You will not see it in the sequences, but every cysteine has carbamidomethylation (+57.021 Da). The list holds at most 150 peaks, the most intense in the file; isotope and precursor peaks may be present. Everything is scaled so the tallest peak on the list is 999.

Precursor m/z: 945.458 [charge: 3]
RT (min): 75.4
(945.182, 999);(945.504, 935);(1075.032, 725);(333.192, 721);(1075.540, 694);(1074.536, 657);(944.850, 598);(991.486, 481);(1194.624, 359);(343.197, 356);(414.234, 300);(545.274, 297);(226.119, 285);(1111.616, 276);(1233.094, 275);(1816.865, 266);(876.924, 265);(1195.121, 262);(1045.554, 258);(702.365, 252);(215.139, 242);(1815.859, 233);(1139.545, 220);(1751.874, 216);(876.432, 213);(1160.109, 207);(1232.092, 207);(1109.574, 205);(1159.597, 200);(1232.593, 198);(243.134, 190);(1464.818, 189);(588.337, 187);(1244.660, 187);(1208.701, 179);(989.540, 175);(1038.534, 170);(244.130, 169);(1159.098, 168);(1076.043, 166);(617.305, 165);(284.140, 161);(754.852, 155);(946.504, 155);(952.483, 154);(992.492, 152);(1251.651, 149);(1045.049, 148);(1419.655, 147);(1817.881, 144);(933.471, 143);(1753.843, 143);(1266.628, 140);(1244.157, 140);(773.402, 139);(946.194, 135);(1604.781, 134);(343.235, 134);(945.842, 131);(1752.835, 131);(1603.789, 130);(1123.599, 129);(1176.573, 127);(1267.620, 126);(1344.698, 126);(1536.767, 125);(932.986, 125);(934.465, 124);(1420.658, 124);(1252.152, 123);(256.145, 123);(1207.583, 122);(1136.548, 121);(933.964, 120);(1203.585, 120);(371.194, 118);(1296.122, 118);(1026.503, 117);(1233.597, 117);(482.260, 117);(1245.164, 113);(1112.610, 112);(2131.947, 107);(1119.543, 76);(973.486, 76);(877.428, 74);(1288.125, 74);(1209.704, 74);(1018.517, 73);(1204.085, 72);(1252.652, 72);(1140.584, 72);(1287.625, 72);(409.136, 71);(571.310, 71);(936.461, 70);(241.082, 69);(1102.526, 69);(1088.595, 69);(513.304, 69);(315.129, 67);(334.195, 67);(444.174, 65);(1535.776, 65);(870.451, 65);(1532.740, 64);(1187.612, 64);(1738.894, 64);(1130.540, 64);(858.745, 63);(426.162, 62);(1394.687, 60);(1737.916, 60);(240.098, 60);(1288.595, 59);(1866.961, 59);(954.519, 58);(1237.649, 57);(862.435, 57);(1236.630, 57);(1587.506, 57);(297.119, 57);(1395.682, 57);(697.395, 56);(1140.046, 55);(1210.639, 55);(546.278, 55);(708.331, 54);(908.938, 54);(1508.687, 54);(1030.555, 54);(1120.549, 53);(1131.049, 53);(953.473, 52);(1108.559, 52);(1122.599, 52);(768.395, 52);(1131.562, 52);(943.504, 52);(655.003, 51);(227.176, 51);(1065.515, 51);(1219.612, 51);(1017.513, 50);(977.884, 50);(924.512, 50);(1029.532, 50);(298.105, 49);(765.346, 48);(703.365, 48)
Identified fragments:
1075.03 y17++ isotope
333.19 y2
1075.54 y17++ 2nd isotope
1074.54 y17++
343.20 a3
545.27 y4
1233.09 y20++ 2nd isotope
215.14 a2
1751.87 y14
876.43 y14++
1232.09 y20++
1232.59 y20++ isotope
243.13 b2
1076.04 y17++ 3rd isotope
1536.77 y12 isotope
932.99 y15++
1136.55 b19-NH3++
1203.59 y19++
371.19 b3
1296.12 y21++
1233.60 y20++ 3rd isotope
1288.13 y21-NH3++ isotope
1204.09 y19++ isotope
1287.63 y21-NH3++
315.13 internal EQG
334.20 y2 isotope
444.17 internal EQGE
1535.78 y12
1130.54 y18-NH3++
1236.63 y9
297.12 internal EQG-H2O
546.28 y4 isotope
708.33 y5
1131.05 y18-NH3++ isotope
1108.56 y8
768.40 y12++
1065.52 b9-NH3
1219.61 y9-NH3
1017.51 y16-NH3++
765.35 b7-H2O
Candidates, best first:
  LEQGEEPWISEGEIQRPFYPDWK with an M+1 precursor: strong, 90%
PTMs: none
Calculated mass: 2832.3395 Da
Protein match: Zinc finger protein 90 homolog (ZFP90, Q8TF47)
Location: 66-88
Taxon: Homo sapiens
Stretches of unproven order: L1-E2, P7-W8, S10-E11, G12-I14, R16-F18, P20-D21, W22-K23

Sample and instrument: The sample was taken from Homo sapiens. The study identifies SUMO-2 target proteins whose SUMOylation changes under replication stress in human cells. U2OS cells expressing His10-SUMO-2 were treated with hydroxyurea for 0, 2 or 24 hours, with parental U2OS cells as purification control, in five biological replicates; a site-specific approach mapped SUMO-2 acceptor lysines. Recorded for this sample: strain: U2OS; treatment: hydroxyurea; time: 24 h; extract: His10-SUMO-2 conjugate purification (denaturing). Protease: trypsin. Ions fragmented via HCD.